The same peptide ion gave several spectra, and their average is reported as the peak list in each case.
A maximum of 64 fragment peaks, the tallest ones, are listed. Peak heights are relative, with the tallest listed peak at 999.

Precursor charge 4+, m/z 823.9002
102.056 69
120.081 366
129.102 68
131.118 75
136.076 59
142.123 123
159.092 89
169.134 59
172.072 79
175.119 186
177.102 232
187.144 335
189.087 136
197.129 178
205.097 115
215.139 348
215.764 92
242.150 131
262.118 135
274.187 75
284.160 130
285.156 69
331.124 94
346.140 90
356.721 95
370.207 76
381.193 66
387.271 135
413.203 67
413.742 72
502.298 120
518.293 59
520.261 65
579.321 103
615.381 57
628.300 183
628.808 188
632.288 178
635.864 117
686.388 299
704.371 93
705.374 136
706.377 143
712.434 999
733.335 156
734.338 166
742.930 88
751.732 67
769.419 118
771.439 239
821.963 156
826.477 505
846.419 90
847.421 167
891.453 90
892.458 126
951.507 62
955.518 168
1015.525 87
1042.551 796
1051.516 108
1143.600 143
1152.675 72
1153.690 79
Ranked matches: {"M[Oxidation]AENINYGYTDDRVYSKLTSENPIDLVR": 0.90}
Molecular formula: C142H222N38O50S
Theoretical neutral mass: 3291.5718 Da
Intensity explained: 35%
Cleavages seen: 10 of 27
Residues whose order the peaks leave open: M1-L18
Ion assignments: E immonium (102.056); Y immonium (136.076); y1 (175.119); y2 (274.187); internal SEN (331.124); y6++ (356.721); y3 (387.271); y7++ (413.742); y4 (502.298); y5 (615.381); y6 (712.434); y7 (826.477); y8 (955.518); y9 (1042.551); y10 (1143.600)

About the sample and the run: This sample is of Escherichia coli origin. Tandem mass spectra were obtained by HCD.